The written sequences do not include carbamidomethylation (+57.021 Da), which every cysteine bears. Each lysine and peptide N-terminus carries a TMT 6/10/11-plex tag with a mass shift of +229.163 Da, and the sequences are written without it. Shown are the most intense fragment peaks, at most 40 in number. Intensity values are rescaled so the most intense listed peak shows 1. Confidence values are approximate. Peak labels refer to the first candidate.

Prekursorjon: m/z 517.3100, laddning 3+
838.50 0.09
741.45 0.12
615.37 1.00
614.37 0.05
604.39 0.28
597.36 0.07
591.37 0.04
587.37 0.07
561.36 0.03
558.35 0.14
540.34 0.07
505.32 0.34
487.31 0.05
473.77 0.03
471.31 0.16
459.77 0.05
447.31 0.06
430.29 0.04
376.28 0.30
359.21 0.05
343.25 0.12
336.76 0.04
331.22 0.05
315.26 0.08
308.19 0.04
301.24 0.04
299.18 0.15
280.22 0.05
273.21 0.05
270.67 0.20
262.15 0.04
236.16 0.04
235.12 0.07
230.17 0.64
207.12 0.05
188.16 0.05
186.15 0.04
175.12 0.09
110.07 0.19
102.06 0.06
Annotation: y1 +K (376.28) | y2 +E (505.32) | y3 +V (604.39) | y4 +H (741.45) | y5 +P (838.50) | b1 +I (343.25) | b2 +Q (471.31) | b3 +S (558.35) | b4 +G (615.37) | b7^2 +PPH (473.77) | y2-H2O (487.31) | y6-NH3^2 (459.77) | b3-H2O (540.34) | b4-H2O (597.36) | a1 (315.26) | a4 (587.37) | PH-CO internal (207.12) | PH internal (235.12) | imm. E (102.06) | imm. H (110.07) | intact tag (230.17)
Top hit: IQSGPPHVEK
Assignment confidence: 99%
Modified residues: only the fixed ones
Backbone bonds with an ion: 9 of 9
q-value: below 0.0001
Protein match: 5-oxoprolinase (Oplah, Q8K010)
Observed mass: 1548.908 Da
Residues the ladder does not order: none

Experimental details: Source species: Mus musculus. Recorded for this sample: material: skeletal muscle. Proteins were subjected to digestion with trypsin. Mass spectrometer used: Q Exactive HF.